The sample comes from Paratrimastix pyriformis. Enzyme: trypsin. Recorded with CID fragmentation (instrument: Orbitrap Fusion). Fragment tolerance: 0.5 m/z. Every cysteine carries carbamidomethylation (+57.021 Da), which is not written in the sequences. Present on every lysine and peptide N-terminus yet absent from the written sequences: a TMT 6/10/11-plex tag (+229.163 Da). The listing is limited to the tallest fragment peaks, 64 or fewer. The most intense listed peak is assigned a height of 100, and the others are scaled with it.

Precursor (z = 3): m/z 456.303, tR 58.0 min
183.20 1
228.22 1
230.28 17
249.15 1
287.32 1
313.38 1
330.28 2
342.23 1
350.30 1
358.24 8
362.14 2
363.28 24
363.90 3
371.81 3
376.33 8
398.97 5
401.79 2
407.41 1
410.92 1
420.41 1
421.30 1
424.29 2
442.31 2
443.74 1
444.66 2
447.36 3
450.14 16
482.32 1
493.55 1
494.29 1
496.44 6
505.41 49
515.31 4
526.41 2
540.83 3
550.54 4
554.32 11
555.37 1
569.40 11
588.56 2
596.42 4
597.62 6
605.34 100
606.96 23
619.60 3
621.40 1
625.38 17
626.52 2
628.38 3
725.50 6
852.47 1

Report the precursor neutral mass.
1365.887 Da = 3 × (m/z − 1.00728).

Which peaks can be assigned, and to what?
376.33 (y1) | 371.81 (y4^2) | 505.41 (y7^2) | 540.83 (y8^2) | 358.24 (b2) | 554.32 (b4) | 625.38 (b5) | 515.31 (y2-NH3) | 628.38 (y3-NH3) | 725.50 (y4-NH3) | 330.28 (a2) | 555.37 (b4 isotope) | 626.52 (b5 isotope)

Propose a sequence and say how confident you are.
* GAPVAPIRK (prob. 0.99)